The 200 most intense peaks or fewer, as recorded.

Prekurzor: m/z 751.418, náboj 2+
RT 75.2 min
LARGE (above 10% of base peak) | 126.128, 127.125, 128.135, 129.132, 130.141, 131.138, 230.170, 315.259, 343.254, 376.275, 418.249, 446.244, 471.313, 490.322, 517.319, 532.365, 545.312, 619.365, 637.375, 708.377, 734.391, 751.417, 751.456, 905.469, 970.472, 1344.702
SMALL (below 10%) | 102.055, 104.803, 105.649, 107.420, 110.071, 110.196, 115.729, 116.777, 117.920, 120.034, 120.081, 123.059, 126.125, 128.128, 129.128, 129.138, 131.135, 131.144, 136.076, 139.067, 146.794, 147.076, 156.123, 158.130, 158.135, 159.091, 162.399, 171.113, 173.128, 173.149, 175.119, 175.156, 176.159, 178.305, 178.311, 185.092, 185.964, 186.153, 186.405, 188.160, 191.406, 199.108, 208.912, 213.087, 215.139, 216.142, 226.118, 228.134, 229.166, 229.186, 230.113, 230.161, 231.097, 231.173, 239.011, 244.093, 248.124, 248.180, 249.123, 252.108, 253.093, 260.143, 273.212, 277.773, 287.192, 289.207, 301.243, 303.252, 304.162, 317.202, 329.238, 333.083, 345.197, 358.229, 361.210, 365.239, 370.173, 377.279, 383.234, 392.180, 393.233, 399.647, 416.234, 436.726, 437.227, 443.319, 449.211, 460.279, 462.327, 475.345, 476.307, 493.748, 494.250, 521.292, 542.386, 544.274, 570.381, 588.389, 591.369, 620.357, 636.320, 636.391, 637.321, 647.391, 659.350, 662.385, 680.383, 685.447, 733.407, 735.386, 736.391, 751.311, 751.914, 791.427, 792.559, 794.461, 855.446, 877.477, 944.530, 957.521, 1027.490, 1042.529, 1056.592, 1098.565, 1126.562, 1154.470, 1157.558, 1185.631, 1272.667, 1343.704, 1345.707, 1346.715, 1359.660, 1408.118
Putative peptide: (tmt)-SEVYFDGVK(tmt), probability 0.99
Modified residues: a TMT 6/10/11-plex tag on the N-terminus and a TMT 6/10/11-plex tag on K9; Monoisotopic mass: 1500.8230 Da; Protein match: Very long-chain specific acyl-CoA dehydrogenase, mitochondrial (Acadvl, P50544); Organism: Mus musculus; Neutral mass: 1500.821 Da; Peptide ends: one end was not made by the enzyme
Matched peaks: 751.417 (prec^2), 230.170 (whole tag), 127.125 (reporter), 130.141 (reporter), 532.365 (y3), 446.244 (b2), 970.472 (b6), 129.132 (reporter), 131.138 (reporter), 376.275 (y1), 126.128 (reporter), 128.135 (reporter), 545.312 (b3), 708.377 (b4), 418.249 (a2), 517.319 (a3), 957.521 (y6), 317.202 (b1), 1027.490 (b7), 794.461 (y5), 1126.562 (b8), 1098.565 (a8), 855.446 (b5), 647.391 (y4), 680.383 (a4), 231.173 (whole tag 13C), 1056.592 (y7), 136.076 (immonium Y), 1185.631 (y8), 289.207 (a1), 475.345 (y2), 128.128 (reporter), 751.914 (prec^2 13C), 392.180 (EVY internal), 377.279 (y1 13C), 120.081 (immonium F), 131.135 (reporter), 129.138 (reporter), 126.125 (reporter), 129.128 (reporter), 131.144 (reporter), 102.055 (immonium E)

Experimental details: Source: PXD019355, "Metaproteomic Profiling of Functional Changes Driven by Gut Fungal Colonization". Organism: Mus musculus. Conditions of this sample: material: jejunal tissue. The peptides result from digestion with trypsin. Instrument and fragmentation method: Orbitrap Fusion Lumos, HCD.